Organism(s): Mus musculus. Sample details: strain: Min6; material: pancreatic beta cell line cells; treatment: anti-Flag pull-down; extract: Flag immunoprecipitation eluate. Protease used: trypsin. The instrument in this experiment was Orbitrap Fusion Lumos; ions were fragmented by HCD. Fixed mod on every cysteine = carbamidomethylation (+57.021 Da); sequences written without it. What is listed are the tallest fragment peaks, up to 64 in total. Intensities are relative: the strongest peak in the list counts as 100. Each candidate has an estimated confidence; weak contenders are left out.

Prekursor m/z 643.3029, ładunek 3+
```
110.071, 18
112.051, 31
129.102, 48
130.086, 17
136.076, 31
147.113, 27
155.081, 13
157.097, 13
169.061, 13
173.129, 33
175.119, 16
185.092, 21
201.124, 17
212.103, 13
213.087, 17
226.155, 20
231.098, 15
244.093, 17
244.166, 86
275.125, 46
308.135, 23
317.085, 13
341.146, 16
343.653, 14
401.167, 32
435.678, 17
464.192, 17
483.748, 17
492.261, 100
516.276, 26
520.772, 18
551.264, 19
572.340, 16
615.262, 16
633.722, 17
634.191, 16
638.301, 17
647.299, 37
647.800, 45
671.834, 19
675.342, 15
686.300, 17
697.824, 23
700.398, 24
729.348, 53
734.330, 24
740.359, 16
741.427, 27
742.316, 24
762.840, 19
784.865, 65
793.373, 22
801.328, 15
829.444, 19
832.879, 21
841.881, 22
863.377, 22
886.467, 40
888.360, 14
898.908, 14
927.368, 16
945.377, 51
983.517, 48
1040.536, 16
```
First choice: HHPNEADSGPGEQTNLPK
Confidence in the match: near certain
Formula: C80H122N26O30 | Calculated monoisotopic mass: 1926.8820 Da | Mass error: +2.5 ppm | Explained intensity: 52% | Bonds covered: 12 of 17 | From protein: Shugoshin 2A (Sgo2a, Q7TSY8) | Residues: 924-941 | Species: Mus musculus
What each peak is: immonium H (110.071), y1-H2O (129.102), y1-NH3 (130.086), y1 (147.113), int. GP (155.081), int. PN (212.103), y2-H2O (226.155), int. NE (244.093), y2 (244.166), b2 (275.125), b5²⁺ (308.135), int. PNE (341.146), b6²⁺ (343.653), b7²⁺ (401.167), b8-H2O²⁺ (435.678), b9-H2O²⁺ (464.192), y9-NH3²⁺ (483.748), y9²⁺ (492.261), y10²⁺ (520.772), y5 (572.340), b5 (615.262), b6 (686.300), y6 (700.398), b7 (801.328), y7 (829.444), y8 (886.467), b8 (888.360), b9-H2O (927.368), b9 (945.377), y9 (983.517), y10 (1040.536)